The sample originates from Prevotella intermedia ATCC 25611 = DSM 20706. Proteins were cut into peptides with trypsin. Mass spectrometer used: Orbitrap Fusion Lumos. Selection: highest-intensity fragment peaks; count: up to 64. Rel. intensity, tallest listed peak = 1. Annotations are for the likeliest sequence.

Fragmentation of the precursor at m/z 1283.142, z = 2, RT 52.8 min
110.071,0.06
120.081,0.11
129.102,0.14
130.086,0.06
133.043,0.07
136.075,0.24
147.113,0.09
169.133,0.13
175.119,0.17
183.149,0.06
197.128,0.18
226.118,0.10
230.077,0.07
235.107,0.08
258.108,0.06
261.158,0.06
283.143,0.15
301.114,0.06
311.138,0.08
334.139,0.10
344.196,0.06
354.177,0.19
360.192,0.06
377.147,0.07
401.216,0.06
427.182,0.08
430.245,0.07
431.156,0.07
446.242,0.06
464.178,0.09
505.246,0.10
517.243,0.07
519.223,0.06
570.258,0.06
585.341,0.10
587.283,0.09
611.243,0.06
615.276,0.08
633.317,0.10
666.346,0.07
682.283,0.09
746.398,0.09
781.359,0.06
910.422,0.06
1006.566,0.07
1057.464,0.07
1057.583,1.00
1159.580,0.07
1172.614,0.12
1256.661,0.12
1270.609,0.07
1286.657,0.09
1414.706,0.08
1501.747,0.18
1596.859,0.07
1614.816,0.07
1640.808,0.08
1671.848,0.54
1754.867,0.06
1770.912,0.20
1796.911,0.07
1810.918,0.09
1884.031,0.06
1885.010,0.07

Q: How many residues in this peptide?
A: It contains 23 residues.

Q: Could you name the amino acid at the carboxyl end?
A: Arginine (R)

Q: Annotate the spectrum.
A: imm. F 120.081; imm. C(cam) 133.043; imm. Y 136.075; y1+ 175.119; internal ND 230.077; b2+ 235.107; internal AND 301.114; internal DFA 334.139; internal NDF 377.147; b4+ 464.178; y4+ 505.246; b5+ 611.243; y5+ 633.317; b6+ 682.283; y6+ 746.398; y9+ 1057.583; y10+ 1172.614; y11+ 1286.657; y12+ 1414.706; y13+ 1501.747; y14+ 1614.816; y15+ 1671.848; y16+ 1770.912; y17+ 1884.031

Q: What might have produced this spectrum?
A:
- YANDFALVGLSQNDPTLLQC[+57.0215]GIR - 99%

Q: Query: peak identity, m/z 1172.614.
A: m/z 1172.614 = y10+; the last 10 residues (DPTLLQCGIR), charge 1+.

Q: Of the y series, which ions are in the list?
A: y1, y4, y5, y6, y9, y10, y11, y12, y13, y14, y15, y16 and y17.